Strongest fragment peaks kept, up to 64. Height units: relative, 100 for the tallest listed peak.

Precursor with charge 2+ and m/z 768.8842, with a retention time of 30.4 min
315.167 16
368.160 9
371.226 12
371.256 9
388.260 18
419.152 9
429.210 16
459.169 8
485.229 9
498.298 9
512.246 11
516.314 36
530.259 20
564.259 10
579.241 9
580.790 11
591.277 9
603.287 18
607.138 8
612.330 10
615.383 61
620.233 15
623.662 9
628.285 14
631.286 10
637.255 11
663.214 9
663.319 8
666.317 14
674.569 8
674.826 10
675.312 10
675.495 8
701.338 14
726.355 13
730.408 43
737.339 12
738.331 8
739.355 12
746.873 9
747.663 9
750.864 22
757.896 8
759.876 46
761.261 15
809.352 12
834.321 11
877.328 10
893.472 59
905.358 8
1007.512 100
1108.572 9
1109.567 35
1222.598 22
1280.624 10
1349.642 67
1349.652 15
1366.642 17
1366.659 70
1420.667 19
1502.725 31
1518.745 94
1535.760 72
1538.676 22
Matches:
- AVSGNTNYDVQQIK | 99%
Mods: none; Elemental formula: C65H105N19O24; Calculated monoisotopic mass: 1535.7580 Da; Precursor mass error: -2.7 ppm; Matched intensity: 49%; Cleavages seen: 9 of 13; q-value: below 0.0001; Observed mass: 1535.754 Da
Annotated peaks: 315.167: b4; 371.226: y3-NH3; 388.260: y3; 429.210: b5; 512.246: b6-H2O; 516.314: y4; 530.259: b6; 603.287: y10-NH3++; 615.383: y5; 674.826: y12-H2O++; 675.312: y12-NH3++; 730.408: y6; 759.876: precursor-H2O++; 893.472: y7; 905.358: b9-NH3; 1007.512: y8; 1108.572: y9; 1222.598: y10; 1349.642: y12-NH3; 1366.659: y12

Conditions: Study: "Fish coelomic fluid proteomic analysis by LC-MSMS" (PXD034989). Whole fluids stacked on NuPAGE gel and in-gel trypsin digested; HPLC fractions digested in solution. nanoLC on Aurora C18 column with 120 min (fluids) or 40 min (fractions) gradient, timsTOF Pro PASEF DDA. Digestion of the proteins employed trypsin. MS/MS acquired on timsTOF Pro.